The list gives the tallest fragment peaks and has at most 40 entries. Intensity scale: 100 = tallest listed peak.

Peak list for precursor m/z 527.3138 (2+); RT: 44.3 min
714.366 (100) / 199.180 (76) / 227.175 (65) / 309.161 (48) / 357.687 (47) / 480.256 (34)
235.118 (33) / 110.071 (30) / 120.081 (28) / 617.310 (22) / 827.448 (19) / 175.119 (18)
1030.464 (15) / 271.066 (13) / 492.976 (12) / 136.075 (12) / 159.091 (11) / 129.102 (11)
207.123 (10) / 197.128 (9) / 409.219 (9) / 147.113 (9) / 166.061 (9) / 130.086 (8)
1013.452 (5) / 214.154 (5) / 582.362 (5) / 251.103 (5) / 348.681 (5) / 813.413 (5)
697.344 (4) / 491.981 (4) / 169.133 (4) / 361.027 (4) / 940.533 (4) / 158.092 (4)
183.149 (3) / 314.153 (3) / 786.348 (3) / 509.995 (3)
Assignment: LLLPHAFSR, probability 0.99
Mass error: -0.0 ppm; Intensity explained: 78%; Cleavages seen: 7 of 8; Protein: Proline-rich protein PRCC (PRCC, Q92733); Location: 198-206; Precursor neutral mass: 1052.613 Da
Marked peaks:
110.071 imm H
120.081 imm F
158.092 y1-NH3
175.119 y1
199.180 a2
207.123 internal-PH-CO
227.175 b2
235.118 internal-PH
309.161 y5++
348.681 y6-H2O++
357.687 y6++
409.219 y3
480.256 y4
617.310 y5
697.344 y6-NH3
714.366 y6
827.448 y7
940.533 y8

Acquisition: Derived from Homo sapiens. The sample: strain: HepG2; material: cells; genotype: FLAG-tagged Fam20C overexpression; extract: anti-FLAG immunoprecipitation, in-gel digest. Proteins were proteolysed with trypsin. Acquired on Q Exactive with HCD.